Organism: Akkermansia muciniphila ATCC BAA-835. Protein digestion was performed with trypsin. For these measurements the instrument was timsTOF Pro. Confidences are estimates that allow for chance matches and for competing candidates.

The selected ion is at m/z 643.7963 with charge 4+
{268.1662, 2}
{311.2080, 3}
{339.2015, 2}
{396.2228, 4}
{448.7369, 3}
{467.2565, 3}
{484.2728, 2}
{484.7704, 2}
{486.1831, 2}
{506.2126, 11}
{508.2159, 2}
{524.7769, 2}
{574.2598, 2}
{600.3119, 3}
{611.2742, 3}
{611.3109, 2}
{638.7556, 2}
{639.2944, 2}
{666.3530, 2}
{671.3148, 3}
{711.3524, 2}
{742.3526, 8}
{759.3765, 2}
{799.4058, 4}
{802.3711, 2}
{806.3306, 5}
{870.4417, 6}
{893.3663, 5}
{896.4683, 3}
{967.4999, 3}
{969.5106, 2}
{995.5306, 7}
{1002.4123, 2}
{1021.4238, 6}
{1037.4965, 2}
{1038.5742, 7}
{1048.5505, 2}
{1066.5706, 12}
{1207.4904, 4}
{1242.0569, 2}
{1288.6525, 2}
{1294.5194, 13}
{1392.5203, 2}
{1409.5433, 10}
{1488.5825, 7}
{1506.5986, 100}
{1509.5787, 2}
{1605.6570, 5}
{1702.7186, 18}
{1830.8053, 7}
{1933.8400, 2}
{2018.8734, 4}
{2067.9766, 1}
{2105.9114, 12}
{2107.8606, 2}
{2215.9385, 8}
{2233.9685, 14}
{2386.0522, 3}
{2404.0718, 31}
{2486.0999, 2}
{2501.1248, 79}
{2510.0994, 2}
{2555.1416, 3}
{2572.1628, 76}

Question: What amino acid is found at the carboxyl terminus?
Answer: Arginine (R).

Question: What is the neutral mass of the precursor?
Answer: A neutral mass of 2571.156 Da follows from (m/z − 1.00728) × 4.

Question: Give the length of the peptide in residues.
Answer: The peptide has 24 residues.

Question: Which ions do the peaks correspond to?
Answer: 506.2126 y(4) | 806.3306 y(6) +YH | 893.3663 y(7) +S | 1021.4238 y(8) +Q | 1207.4904 y(10) +GE | 1294.5194 y(11) +S | 1409.5433 y(12) +D | 1506.5986 y(13) +P | 1605.6570 y(14) +V | 1702.7186 y(15) +P | 1830.8053 y(16) +K | 2018.8734 y(18) +GM | 2105.9114 y(19) +S | 2233.9685 y(20) +Q | 2404.0718 y(22) +GL | 2501.1248 y(23) +P | 339.2015 b(4) | 467.2565 b(5) +Q | 611.3109 b(7) +SG | 742.3526 b(8) +M | 870.4417 b(9) +K | 967.4999 b(10) +P | 1066.5706 b(11) +V | 638.7556 y(11)-H2O^2 | 1392.5203 y(12)-NH3 | 1488.5825 y(13)-H2O | 2215.9385 y(20)-H2O | 2386.0522 y(22)-H2O | 1242.0569 y(23)-H2O^2 | 1048.5505 b(11)-H2O | 524.7769 b(11)-H2O^2 | 311.2080 a(4) | 1038.5742 a(11) | 639.2944 precursor-H2O^4 | 2572.1628 precursor | 268.1662 internal PGL | 396.2228 internal PGLQ | 486.1831 internal PDSGE

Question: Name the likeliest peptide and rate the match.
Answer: APGLQSGMKPVPDSGEQSYHGC(cam)NR
Posterior probability: 99%

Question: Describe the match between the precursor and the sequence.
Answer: Referenced to the computed m/z of 643.7971, the error is -1.3 ppm.

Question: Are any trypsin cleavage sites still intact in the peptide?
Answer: None were missed.

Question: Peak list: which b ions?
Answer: b4, b5, b7, b8, b9, b10 and b11.

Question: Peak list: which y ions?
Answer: y4, y6, y7, y8, y10, y11, y12, y13, y14, y15, y16, y18, y19, y20, y22 and y23.